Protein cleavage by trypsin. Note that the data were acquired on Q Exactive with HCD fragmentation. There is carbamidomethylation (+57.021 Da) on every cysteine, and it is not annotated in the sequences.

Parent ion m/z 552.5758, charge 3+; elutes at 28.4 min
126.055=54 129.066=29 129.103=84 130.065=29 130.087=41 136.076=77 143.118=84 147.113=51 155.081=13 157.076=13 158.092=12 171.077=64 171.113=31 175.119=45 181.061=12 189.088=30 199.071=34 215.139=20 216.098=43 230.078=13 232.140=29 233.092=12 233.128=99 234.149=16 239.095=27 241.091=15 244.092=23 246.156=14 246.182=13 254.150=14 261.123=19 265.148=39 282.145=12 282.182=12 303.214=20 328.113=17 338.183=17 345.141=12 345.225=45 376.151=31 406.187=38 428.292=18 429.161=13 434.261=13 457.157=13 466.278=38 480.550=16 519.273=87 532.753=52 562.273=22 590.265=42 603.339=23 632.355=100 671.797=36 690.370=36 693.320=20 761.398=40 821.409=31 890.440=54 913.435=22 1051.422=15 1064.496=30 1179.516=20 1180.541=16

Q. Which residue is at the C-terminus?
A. The residue is lysine (K).

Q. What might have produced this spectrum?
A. ESPYDGGEMSHYRK
Match confidence: high, 99%

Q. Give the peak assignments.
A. y_1 (147.113), y_2 (303.214), y_3 (466.278), y_4 (603.339), y_5 (690.370), y_6 (821.409), y_9 (1064.496), y_9++ (532.753), y_10 (1179.516), y_10++ (590.265), y_11++ (671.797), y_12+++ (480.550), y_1-H2O (129.103), y_1-NH3 (130.087), b_2-H2O (199.071), a_2 (189.088), internal DGG (230.078), internal GGE (244.092), internal PYD (376.151), imm Y (136.076)